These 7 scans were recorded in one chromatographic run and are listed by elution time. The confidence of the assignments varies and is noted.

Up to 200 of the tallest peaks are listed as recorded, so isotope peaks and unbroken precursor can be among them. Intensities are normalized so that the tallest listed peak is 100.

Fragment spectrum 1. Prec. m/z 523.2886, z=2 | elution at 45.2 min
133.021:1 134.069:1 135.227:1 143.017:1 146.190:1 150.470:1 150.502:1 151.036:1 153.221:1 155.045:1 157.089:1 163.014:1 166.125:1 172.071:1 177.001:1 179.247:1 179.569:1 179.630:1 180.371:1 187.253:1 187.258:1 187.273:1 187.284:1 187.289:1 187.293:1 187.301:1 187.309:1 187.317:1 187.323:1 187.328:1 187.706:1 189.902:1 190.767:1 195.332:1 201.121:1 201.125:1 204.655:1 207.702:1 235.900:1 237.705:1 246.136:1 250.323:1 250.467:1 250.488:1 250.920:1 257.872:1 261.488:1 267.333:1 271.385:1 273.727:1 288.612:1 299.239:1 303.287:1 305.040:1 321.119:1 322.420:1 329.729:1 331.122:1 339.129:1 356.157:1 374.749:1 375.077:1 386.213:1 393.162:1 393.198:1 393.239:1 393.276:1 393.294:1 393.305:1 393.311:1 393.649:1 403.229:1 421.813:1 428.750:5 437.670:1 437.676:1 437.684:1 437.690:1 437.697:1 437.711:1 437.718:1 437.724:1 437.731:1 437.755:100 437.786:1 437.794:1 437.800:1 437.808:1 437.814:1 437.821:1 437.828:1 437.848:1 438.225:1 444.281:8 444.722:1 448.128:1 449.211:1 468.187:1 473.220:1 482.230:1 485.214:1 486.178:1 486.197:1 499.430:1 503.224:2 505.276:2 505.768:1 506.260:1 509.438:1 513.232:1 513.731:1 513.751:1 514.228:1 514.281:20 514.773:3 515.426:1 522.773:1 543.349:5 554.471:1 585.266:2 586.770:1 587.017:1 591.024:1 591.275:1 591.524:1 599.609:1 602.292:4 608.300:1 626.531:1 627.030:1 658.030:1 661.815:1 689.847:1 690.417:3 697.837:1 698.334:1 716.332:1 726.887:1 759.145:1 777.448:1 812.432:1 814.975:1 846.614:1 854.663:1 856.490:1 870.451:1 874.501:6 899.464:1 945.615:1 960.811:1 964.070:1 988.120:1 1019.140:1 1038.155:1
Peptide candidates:
1. GNPSFVPLSK | 0.99
Elemental formula: C48H76N12O14
Error: +2.2 ppm
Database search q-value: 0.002
Protein's organism: Mus musculus
Measured neutral mass: 1044.563 Da
Peak assignments:
* 155.045 = b2-NH3+
* 172.071 = b2+
* 201.125 = internal LS
* 339.129 = b4-NH3+
* 356.157 = b4+
* 428.750 = y8-H2O++
* 437.755 = y8++
* 444.281 = y4+
* 485.214 = b5-H2O+
* 486.197 = b5-NH3+
* 503.224 = b5+
* 514.281 = precursor-H2O++
* 514.773 = precursor-NH3++
* 543.349 = y5+
* 585.266 = b6-NH3+
* 602.292 = b6+
* 690.417 = y6+
* 777.448 = y7+
* 812.432 = b8+
* 856.490 = y8-H2O+
* 874.501 = y8+
* 899.464 = b9+

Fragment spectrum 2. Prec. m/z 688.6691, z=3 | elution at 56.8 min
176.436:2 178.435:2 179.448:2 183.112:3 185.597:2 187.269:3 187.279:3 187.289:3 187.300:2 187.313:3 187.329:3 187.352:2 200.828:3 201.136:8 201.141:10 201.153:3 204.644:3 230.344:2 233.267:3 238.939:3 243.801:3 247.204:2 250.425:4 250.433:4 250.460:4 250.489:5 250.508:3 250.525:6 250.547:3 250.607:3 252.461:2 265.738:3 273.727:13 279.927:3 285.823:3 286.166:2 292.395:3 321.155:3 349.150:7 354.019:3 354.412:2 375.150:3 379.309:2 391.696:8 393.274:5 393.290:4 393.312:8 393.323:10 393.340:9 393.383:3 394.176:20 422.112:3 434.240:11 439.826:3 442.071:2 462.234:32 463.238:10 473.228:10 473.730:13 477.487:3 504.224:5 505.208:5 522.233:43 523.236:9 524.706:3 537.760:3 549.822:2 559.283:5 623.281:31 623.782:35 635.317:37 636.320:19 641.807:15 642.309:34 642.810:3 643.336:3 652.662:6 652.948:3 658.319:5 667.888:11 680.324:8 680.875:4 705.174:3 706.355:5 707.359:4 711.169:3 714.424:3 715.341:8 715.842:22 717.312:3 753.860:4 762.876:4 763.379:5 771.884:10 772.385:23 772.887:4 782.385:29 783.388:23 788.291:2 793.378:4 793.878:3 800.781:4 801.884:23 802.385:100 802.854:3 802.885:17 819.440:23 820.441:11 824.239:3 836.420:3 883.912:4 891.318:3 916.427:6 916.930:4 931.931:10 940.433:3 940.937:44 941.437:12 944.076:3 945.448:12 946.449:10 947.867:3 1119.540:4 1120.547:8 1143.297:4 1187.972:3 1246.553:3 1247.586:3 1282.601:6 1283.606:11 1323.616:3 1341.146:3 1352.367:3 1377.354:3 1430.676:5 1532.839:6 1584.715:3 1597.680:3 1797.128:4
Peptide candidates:
1. AIGGYPFLN[Deamidated]GQYFIQC[Carbamidomethyl]SK | 0.90
2. AIGGYPFLNGQ[Deamidated]YFIQC[Carbamidomethyl]SK | 0.10
The peaks do not settle the modification site.
Elemental formula: C96H138N22O27S
Error: +1.6 ppm
Protein's organism: Mus musculus
Measured neutral mass: 2062.985 Da
Peak assignments (top candidate):
* 349.150 = internal GQY
* 391.696 = y6++
* 394.176 = y3+
* 434.240 = a5+
* 462.234 = b5+
* 463.238 = b5+ iso1
* 473.228 = y7++
* 504.224 = y4-H2O+
* 505.208 = y4-NH3+
* 522.233 = y4+
* 523.236 = y4+ iso1
* 559.283 = b6+
* 623.281 = y10++
* 623.782 = y10++ iso1
* 635.317 = y5+
* 636.320 = y5+ iso1
* 658.319 = internal PFLN[Deamidated]GQ
* 706.355 = b7+
* 707.359 = b7+ iso1
* 782.385 = y6+
* 783.388 = y6+ iso1
* 793.378 = y13-NH3++
* 793.878 = y13-NH3++ iso1
* 801.884 = y13++
* 819.440 = b8+
* 820.441 = b8+ iso1
* 931.931 = y16-NH3++
* 940.433 = y16++
* 945.448 = y7+
* 946.449 = y7+ iso1
* 1119.540 = b11+
* 1282.601 = b12+

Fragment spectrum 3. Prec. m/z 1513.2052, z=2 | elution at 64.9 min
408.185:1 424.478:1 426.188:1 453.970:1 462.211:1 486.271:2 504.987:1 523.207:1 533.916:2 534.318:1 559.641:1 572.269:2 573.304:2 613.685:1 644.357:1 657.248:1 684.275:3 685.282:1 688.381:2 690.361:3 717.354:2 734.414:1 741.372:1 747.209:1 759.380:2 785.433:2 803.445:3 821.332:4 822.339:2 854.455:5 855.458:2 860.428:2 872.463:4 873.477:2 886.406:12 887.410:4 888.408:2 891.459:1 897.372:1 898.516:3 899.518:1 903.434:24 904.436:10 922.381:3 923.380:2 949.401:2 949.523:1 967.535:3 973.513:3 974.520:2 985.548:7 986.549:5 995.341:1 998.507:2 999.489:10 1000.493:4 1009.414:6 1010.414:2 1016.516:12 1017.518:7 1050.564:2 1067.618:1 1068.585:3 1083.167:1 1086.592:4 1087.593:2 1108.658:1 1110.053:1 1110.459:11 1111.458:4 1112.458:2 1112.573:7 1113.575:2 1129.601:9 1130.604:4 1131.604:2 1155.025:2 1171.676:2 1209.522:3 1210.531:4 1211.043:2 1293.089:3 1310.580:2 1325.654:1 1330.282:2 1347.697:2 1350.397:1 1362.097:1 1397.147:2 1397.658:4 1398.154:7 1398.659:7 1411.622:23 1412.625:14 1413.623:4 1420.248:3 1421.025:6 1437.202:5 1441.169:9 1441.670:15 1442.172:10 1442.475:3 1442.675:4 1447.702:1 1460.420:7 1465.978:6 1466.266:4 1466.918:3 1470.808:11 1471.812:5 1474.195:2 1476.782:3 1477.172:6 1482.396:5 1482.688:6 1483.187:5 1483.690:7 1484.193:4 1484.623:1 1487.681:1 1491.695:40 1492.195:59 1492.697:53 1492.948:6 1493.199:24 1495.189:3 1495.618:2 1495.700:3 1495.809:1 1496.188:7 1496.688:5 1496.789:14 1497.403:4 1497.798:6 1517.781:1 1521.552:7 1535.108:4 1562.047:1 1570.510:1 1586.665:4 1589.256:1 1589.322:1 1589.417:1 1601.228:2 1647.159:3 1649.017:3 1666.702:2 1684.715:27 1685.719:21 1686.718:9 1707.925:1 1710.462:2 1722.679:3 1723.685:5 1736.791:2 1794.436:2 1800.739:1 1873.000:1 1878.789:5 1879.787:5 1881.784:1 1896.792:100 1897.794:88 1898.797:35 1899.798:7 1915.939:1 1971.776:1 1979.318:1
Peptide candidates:
1. [Carbamyl]-TSPIFQWLIPDSADTTVTSTHC[Carbamidomethyl]AYDR | 0.75
Measured neutral mass: 3024.396 Da
Peak assignments:
* 462.211 = internal FQW
* 486.271 = internal PIFQ
* 684.275 = y5+
* 685.282 = y5+ iso1
* 717.354 = b6+
* 785.433 = internal PIFQWL
* 821.332 = y6+
* 822.339 = y6+ iso1
* 886.406 = b7-NH3+
* 887.410 = b7-NH3+ iso1
* 888.408 = b7-NH3+ iso2
* 903.434 = b7+
* 904.436 = b7+ iso1
* 922.381 = y7+
* 923.380 = y7+ iso1
* 998.507 = b8-H2O+
* 999.489 = b8-NH3+
* 1000.493 = b8-NH3+ iso1
* 1009.414 = y8+
* 1010.414 = y8+ iso1
* 1016.516 = b8+
* 1017.518 = b8+ iso1
* 1110.459 = y9+
* 1111.458 = y9+ iso1
* 1112.458 = y9+ iso2
* 1112.573 = b9-NH3+
* 1113.575 = b9-NH3+ iso1
* 1129.601 = b9+
* 1130.604 = b9+ iso1
* 1131.604 = b9+ iso2
* 1155.025 = y20++
* 1209.522 = y10+
* 1210.531 = y21-NH3++
* 1310.580 = y11+
* 1411.622 = y12+
* 1412.625 = y12+ iso1
* 1413.623 = y12+ iso2
* 1441.169 = y25++
* 1441.670 = y25++ iso1
* 1442.172 = y25++ iso2
* 1442.675 = y25++ iso3
* 1666.702 = y15-H2O+
* 1684.715 = y15+
* 1685.719 = y15+ iso1
* 1686.718 = y15+ iso2
* 1878.789 = y17-H2O+
* 1879.787 = y17-H2O+ iso1
* 1896.792 = y17+
* 1897.794 = y17+ iso1
* 1898.797 = y17+ iso2
* 1899.798 = y17+ iso3
* 1915.939 = b17+

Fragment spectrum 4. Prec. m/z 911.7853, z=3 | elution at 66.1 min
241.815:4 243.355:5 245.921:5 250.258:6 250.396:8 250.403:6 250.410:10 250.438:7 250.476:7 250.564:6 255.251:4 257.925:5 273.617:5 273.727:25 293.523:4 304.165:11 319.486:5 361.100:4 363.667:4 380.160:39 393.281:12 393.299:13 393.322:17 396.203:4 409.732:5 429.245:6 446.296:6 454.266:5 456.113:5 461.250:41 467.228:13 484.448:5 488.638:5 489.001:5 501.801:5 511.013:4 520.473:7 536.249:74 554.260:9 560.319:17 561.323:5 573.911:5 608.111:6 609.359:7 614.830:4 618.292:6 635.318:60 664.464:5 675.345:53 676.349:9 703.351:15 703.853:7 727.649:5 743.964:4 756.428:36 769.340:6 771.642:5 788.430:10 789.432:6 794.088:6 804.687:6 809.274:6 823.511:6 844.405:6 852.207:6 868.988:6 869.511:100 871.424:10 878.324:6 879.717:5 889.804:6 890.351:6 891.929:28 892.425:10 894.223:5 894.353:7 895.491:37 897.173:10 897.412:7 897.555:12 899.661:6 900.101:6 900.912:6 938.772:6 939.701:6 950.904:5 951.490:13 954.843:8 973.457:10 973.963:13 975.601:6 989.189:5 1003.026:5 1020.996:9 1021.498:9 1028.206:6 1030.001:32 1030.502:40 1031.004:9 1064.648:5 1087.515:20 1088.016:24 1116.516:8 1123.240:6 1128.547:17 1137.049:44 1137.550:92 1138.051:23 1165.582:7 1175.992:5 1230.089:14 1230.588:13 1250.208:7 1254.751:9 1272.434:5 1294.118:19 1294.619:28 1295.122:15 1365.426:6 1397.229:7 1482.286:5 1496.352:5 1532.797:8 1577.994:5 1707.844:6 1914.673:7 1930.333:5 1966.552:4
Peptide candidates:
1. HAAPTEAVSEIDALYDVYLDVWQK | 0.80
Measured neutral mass: 2732.334 Da
Peak assignments:
* 461.250 = y3+
* 560.319 = y4+
* 561.323 = y4+ iso1
* 675.345 = y5+
* 676.349 = y5+ iso1
* 703.351 = b14++
* 703.853 = b14++ iso1
* 788.430 = y6+
* 789.432 = y6+ iso1
* 891.929 = b17++
* 892.425 = b17++ iso1
* 951.490 = y7+
* 973.457 = b18++
* 973.963 = b18++ iso1
* 1020.996 = b19-H2O++
* 1021.498 = b19-H2O++ iso1
* 1030.001 = b19++
* 1030.502 = b19++ iso1
* 1031.004 = b19++ iso2
* 1087.515 = b20++
* 1088.016 = b20++ iso1
* 1128.547 = y19++
* 1137.049 = b21++
* 1137.550 = b21++ iso1
* 1138.051 = b21++ iso2
* 1165.582 = y9+
* 1230.089 = b22++
* 1230.588 = b22++ iso1
* 1294.118 = b23++
* 1294.619 = b23++ iso1
* 1295.122 = b23++ iso2

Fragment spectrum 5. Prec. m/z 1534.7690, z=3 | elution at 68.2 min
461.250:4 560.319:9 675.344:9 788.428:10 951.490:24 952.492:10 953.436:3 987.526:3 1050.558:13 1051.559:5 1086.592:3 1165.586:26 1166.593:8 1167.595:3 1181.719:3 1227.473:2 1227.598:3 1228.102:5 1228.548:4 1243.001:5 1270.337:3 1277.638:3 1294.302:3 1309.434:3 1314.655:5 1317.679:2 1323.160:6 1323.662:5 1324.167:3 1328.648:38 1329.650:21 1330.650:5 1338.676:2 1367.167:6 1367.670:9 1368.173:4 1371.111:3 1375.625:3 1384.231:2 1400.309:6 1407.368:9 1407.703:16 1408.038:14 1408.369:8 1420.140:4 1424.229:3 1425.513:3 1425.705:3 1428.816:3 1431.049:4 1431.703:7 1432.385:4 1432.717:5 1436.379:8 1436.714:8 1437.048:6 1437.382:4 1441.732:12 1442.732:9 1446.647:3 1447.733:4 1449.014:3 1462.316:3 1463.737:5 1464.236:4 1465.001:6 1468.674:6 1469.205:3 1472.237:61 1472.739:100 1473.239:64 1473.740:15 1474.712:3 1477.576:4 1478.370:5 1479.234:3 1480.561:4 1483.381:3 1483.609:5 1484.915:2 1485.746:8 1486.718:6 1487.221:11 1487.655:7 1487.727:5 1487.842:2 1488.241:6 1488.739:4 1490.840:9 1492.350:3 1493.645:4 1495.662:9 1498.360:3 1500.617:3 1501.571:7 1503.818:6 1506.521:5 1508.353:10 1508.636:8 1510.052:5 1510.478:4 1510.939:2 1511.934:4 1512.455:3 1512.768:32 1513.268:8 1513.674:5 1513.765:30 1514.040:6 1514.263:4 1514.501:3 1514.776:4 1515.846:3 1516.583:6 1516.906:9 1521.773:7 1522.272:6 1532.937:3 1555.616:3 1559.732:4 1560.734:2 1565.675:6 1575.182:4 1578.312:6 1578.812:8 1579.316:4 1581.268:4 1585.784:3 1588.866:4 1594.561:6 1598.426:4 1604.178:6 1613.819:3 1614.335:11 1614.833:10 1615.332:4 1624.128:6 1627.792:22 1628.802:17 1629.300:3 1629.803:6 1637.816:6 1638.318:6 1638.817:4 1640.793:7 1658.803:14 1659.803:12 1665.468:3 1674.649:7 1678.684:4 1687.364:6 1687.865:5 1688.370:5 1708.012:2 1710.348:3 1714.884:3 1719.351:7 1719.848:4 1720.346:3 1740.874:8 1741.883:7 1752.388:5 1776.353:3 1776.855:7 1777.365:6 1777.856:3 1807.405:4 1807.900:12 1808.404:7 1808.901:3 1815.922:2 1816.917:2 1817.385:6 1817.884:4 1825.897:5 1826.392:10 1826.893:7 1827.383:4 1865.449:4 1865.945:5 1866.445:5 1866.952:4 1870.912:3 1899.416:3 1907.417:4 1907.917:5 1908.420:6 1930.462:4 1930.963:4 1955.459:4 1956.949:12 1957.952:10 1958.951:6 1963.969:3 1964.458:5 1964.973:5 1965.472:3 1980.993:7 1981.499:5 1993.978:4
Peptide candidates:
1. FFSPYTEVQEFAIVPLHAAPTEAVSEIDALYDVYLDVWQK selected as M+1 | 0.99
Elemental formula: C218H314N46O64
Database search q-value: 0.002
Protein's organism: Mus musculus
Measured neutral mass: 4601.285 Da (M+1 peak)
Peak assignments:
* 461.250 = y3+
* 560.319 = y4+
* 675.344 = y5+
* 788.428 = y6+
* 951.490 = y7+
* 952.492 = y7+ iso1
* 953.436 = b8-H2O+
* 1050.558 = y8+
* 1051.559 = y8+ iso1
* 1165.586 = y9+
* 1166.593 = y9+ iso1
* 1167.595 = y9+ iso2
* 1227.598 = y21++
* 1228.102 = y21++ iso1
* 1228.548 = b10+
* 1314.655 = b24-NH3++
* 1323.160 = b24++
* 1323.662 = b24++ iso1
* 1324.167 = b24++ iso2
* 1328.648 = y10+
* 1329.650 = y10+ iso1
* 1330.650 = y10+ iso2
* 1367.167 = y24++
* 1367.670 = y24++ iso1
* 1368.173 = y24++ iso2
* 1375.625 = b11+
* 1407.368 = y37+++
* 1407.703 = y37+++ iso1
* 1408.038 = y37+++ iso2
* 1408.369 = y37+++ iso3
* 1436.379 = y38+++
* 1436.714 = y38+++ iso1
* 1437.048 = y38+++ iso2
* 1437.382 = y38+++ iso3
* 1441.732 = y11+
* 1442.732 = y11+ iso1
* 1446.647 = b12+
* 1472.237 = y26++
* 1472.739 = y26++ iso1
* 1473.239 = y26++ iso2
* 1473.740 = y26++ iso3
* 1479.234 = b27-NH3++
* 1512.768 = y12+
* 1513.765 = y12+ iso1
* 1521.773 = y27++
* 1522.272 = y27++ iso1
* 1559.732 = b13+
* 1560.734 = b13+ iso1
* 1578.312 = y28++
* 1578.812 = y28++ iso1
* 1579.316 = y28++ iso2
* 1613.819 = y29++
* 1627.792 = y13+
* 1628.802 = y13+ iso1
* 1629.803 = y13+ iso2
* 1640.793 = b14-H2O+
* 1658.803 = b14+
* 1659.803 = b14+ iso1
* 1687.364 = y30++
* 1687.865 = y30++ iso1
* 1688.370 = y30++ iso2
* 1710.348 = b31-NH3++
* 1740.874 = y14+
* 1741.883 = y14+ iso1
* 1776.353 = b32++
* 1776.855 = b32++ iso1
* 1777.365 = b32++ iso2
* 1777.856 = b32++ iso3
* 1807.405 = y32-NH3++
* 1807.900 = y32-NH3++ iso1
* 1808.404 = y32-NH3++ iso2
* 1808.901 = y32-NH3++ iso3
* 1815.922 = y32++
* 1817.385 = b33-NH3++
* 1817.884 = b33-NH3++ iso1
* 1825.897 = b33++
* 1826.392 = b33++ iso1
* 1826.893 = b33++ iso2
* 1827.383 = b33++ iso3
* 1865.449 = y33++
* 1865.945 = y33++ iso1
* 1866.445 = y33++ iso2
* 1866.952 = y33++ iso3
* 1907.417 = b34++
* 1907.917 = b34++ iso1
* 1908.420 = b34++ iso2
* 1955.459 = b35-NH3++
* 1956.949 = y16+
* 1957.952 = y16+ iso1
* 1958.951 = y16+ iso2
* 1963.969 = b35++
* 1964.458 = b35++ iso1
* 1964.973 = b35++ iso2
* 1965.472 = b35++ iso3

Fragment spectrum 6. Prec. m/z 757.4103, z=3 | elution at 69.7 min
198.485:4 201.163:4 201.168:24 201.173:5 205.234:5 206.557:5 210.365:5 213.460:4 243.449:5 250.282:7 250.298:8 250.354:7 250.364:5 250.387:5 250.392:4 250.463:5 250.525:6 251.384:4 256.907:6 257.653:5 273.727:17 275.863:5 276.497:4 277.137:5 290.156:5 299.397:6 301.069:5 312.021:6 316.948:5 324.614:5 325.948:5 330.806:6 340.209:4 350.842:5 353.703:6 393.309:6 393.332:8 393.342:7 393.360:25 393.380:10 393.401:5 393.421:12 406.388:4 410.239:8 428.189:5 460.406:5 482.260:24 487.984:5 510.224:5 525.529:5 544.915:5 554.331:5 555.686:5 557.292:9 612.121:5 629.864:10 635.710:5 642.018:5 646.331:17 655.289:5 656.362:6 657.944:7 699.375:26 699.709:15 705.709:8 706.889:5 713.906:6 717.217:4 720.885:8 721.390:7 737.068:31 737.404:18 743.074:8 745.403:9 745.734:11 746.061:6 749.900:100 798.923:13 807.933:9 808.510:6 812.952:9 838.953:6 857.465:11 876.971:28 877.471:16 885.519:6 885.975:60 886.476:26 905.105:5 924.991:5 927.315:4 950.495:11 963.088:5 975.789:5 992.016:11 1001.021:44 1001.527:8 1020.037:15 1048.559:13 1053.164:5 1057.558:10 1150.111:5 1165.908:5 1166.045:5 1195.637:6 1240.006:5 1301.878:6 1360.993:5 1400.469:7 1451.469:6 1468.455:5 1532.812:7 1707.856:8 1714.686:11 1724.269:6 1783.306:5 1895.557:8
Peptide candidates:
1. [Carbamyl]-LITEGVDTLEGLALDWIGRR | 0.40
Measured neutral mass: 2269.209 Da
Peak assignments:
* 482.260 = b4-H2O+
* 557.292 = b5+
* 656.362 = b6+
* 798.923 = y14-H2O++
* 807.933 = y14++
* 857.465 = y15++
* 876.971 = y16-H2O++
* 877.471 = y16-H2O++ iso1
* 885.975 = y16++
* 886.476 = y16++ iso1
* 950.495 = y17++
* 992.016 = y18-H2O++
* 1001.021 = y18++
* 1001.527 = y18++ iso1
* 1048.559 = b19++
* 1057.558 = y19++

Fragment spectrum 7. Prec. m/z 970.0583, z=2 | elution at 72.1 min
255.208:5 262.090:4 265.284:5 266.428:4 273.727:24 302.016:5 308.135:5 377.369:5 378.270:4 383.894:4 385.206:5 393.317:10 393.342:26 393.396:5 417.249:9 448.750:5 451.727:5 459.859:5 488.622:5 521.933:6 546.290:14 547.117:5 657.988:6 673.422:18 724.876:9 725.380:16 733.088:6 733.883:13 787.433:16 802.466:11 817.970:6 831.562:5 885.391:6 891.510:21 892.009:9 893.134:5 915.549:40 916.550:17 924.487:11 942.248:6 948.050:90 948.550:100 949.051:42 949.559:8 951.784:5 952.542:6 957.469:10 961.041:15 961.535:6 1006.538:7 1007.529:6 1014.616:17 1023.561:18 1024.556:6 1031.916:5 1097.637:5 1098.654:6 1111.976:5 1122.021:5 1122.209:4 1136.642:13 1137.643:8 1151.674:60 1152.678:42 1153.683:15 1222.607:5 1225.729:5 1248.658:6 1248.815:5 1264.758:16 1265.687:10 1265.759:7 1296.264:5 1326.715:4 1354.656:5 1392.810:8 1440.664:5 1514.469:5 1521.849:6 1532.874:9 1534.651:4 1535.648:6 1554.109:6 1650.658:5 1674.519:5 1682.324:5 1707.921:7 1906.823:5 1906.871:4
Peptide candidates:
1. SISHTLREVELKIVGEK selected as M+1 | 0.15
2. SISHTLREVLEKIVGEK selected as M+1 | 0.10
Two adjacent residues could be the other way round.
Measured neutral mass: 1938.102 Da (M+1 peak)
Peak assignments (top candidate):
* 673.422 = y6+
* 915.549 = y8+
* 916.550 = y8+ iso1
* 924.487 = b8+
* 961.041 = precursor-NH3++
* 961.535 = precursor-NH3++ iso1
* 1006.538 = b9-NH3+
* 1014.616 = y9+
* 1023.561 = b9+
* 1024.556 = b9+ iso1
* 1248.658 = b11-NH3+
* 1265.687 = b11+

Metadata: Organism of origin: Mus musculus. The sample: genotype: humanized sickle cell disease (Townes); material: urinary exosomes. Proteolysis: trypsin. Spectra were acquired by CID fragmentation; the instrument was LTQ Orbitrap.